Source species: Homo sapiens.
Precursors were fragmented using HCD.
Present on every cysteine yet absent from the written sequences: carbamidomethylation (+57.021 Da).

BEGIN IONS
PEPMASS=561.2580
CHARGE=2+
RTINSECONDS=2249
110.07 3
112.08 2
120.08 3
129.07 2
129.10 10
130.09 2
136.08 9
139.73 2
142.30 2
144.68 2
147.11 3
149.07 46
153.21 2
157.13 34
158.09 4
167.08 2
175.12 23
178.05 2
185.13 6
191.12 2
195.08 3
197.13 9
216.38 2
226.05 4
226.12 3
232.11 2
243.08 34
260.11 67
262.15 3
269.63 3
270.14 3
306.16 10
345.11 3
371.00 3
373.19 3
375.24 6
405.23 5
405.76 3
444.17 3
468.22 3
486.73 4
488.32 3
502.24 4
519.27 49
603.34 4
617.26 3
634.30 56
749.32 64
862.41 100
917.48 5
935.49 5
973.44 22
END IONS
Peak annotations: y1-NH3 158.09, y1 175.12, a2 232.11, b2-NH3 243.08, b2 260.11, y2 306.16, int DDN 345.11, b3 373.19, y3 405.23, int DDNV 444.17, y8-H2O++ 486.73, y4-NH3 502.24, y4 519.27, y5 634.30, y6 749.32, y7 862.41, y8-NH3 973.44
Best hit: MQIDDNVMR, very strong, 99%
Intensity explained: 70% | Bond coverage: 7 of 8 | Protein: Monoacylglycerol lipase ABHD2 (ABHD2, P08910) | Location: 301-309 | Species: Homo sapiens | Measured neutral mass: 1120.501 Da